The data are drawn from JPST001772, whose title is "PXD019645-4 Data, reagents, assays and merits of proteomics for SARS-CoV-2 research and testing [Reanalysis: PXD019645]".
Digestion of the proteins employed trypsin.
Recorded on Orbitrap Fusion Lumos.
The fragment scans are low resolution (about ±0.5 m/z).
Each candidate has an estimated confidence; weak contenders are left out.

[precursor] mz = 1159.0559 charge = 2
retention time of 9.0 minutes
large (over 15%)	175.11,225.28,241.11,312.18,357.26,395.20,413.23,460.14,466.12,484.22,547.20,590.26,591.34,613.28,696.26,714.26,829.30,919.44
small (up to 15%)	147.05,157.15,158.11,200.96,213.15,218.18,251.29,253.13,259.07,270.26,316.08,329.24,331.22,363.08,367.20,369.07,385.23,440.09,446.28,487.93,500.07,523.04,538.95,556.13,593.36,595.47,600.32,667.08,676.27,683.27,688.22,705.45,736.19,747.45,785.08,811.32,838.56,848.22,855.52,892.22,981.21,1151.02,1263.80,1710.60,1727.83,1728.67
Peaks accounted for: 175.11 y1+ +R, 363.08 y3+ +ST, 590.26 y5+ +LN, 705.45 y6+ +D, 981.21 y19++, 270.26 b2+ +RL, 357.26 b3+ +S, 1727.83 b17+, 157.15 y1-H2O+, 259.07 y2-NH3+, 460.14 y4-NH3+, 688.22 y6-NH3+, 253.13 b2-NH3+, 1710.60 b17-NH3+, 329.24 a3+, 855.52 a9+, 1151.02 p-NH3++, 591.34 y5+ M+1
Hits:
1. RLSPPSSSAASSYSFSDLNSTR (prob. 0.90)
Mods: none
Chemical formula: C97H153N29O37
Explained intensity: 31%
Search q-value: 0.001
Measured neutral mass: 2316.097 Da
Order not fixed by the main ion series: R1-L2, P4-S16, L18-N19, S20-T21